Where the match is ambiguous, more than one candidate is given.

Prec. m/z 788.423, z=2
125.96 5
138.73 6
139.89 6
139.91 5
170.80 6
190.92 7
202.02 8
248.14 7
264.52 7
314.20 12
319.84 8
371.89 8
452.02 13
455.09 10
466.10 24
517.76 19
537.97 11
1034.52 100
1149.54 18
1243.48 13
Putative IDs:
* SILLDPSFIQTEGR (confidence 60%)
* something else (confidence 40%)
Precursor neutral mass: 1574.831 Da
Assigned peaks:
1034.52 y9
517.76 y9^2+
1149.54 y10
314.20 b3

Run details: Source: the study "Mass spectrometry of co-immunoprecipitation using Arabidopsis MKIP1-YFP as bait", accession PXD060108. This one is from Arabidopsis thaliana. Experimental condition: strain: Col-0; extract: anti-YFP co-immunoprecipitate. Protease used: trypsin. Tandem mass spectra were obtained on Q Exactive. Multiply charged fragments may be listed at their singly charged m/z, since the data were charge-deconvoluted.